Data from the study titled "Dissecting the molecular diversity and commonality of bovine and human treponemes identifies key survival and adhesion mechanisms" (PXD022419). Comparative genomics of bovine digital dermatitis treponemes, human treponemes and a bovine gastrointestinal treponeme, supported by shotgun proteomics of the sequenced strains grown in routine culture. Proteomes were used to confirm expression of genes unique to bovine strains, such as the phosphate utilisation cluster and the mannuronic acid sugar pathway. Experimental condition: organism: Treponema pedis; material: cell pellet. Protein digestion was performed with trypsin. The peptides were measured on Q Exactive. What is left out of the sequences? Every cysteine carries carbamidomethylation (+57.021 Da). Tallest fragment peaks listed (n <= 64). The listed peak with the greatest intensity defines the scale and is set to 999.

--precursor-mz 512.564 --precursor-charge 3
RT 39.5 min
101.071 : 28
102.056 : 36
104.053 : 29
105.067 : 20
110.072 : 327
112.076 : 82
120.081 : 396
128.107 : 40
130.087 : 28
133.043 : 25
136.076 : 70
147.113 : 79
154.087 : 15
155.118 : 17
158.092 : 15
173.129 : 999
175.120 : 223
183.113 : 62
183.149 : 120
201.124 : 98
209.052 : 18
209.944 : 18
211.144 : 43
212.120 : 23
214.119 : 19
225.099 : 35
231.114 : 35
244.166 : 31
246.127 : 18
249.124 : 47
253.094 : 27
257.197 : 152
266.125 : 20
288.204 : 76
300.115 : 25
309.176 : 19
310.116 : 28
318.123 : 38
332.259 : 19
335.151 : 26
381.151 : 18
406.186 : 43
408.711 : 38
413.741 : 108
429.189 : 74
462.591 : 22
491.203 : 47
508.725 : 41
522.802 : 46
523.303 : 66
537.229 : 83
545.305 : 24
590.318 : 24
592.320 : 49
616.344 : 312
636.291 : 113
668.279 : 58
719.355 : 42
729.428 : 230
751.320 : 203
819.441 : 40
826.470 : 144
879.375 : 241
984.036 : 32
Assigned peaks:
175.120	y1 +R
335.151	y2 +C
406.186	y3 +A
537.229	y4 +M
636.291	y5 +V
751.320	y6 +D
879.375	y7 +Q
508.725	y8^2+ +H
668.279	y11^2+ +FGD
201.124	b2 +SI
158.092	y1-NH3
318.123	y2-NH3
183.113	b2-H2O
173.129	a2
225.099	internal DH-CO
231.114	internal VM
253.094	internal DH
266.125	internal HQ
310.116	internal GDH
381.151	internal DHQ
101.071	Q immonium
104.053	M immonium
110.072	H immonium
120.081	F immonium
133.043	C(cam) immonium
Rank 1: SIFGDHQDVMACR [confident, 99%]
Monoisotopic mass: 1534.6657 Da
Explained intensity: 58%
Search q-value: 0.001
Measured neutral mass: 1534.670 Da